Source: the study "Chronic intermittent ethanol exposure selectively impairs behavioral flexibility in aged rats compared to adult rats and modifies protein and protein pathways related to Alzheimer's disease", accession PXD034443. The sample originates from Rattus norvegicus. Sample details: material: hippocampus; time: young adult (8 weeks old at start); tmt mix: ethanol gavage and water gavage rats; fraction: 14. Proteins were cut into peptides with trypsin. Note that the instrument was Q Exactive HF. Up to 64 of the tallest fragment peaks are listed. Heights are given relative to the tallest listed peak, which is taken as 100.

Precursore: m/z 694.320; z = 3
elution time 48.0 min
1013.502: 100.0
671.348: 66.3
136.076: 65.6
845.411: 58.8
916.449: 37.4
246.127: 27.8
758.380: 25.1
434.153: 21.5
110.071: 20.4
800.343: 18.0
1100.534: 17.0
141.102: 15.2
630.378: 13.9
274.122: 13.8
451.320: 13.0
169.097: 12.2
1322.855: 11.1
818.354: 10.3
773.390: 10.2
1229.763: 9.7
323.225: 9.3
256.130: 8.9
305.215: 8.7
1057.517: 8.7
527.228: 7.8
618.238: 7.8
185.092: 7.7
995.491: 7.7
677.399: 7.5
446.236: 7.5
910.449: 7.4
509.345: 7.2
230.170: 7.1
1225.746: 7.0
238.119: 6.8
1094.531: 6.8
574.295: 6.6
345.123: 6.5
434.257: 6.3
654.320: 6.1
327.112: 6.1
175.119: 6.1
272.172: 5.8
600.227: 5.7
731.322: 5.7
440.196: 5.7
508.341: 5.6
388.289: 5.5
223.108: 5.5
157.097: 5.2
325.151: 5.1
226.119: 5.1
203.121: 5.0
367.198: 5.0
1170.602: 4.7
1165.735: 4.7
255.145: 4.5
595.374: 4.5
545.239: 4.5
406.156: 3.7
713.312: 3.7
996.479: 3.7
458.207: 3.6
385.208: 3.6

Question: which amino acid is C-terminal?
Arginine (R).

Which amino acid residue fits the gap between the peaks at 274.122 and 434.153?
A residue mass of 160.031, that of cysteine (C) with carbamidomethylation, matches the observed gap of 160.031.

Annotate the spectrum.
* 175.12 = y1+ +R
* 272.17 = y2+ +P
* 446.24 = y4+ +SS
* 574.30 = y5+ +Q
* 671.35 = y6+ +P
* 758.38 = y7+ +S
* 845.41 = y8+ +S
* 916.45 = y9+ +A
* 1013.50 = y10+ +P
* 1100.53 = y11+ +S
* 274.12 = b2+ +C(+57.02)I
* 434.15 = b3+ +C(+57.02)
* 618.24 = b5+ +PS
* 731.32 = b6+ +L
* 818.35 = b7+ +S
* 255.15 = y2-NH3+
* 654.32 = y6-NH3+
* 995.49 = y10-H2O+
* 996.48 = y10-NH3+
* 600.23 = b5-H2O+
* 713.31 = b6-H2O+
* 800.34 = b7-H2O+
* 246.13 = a2+
* 406.16 = a3+
* 141.10 = PA-CO internal
* 157.10 = PS-CO internal
* 169.10 = PA internal
* 185.09 = PS internal
* 226.12 = PQ internal
* 238.12 = SPA-H2O internal
* 256.13 = SPA internal
* 327.11 = C(+57.02)PS-H2O internal
* 345.12 = C(+57.02)PS internal
* 385.21 = PSLS internal
* 458.21 = IC(+57.02)PS internal
* 136.08 = immonium Y

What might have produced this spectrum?
1. C(+57.02)IC(+57.02)PSLSYSPASSPQSSPR [99%]

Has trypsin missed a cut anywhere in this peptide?
None present.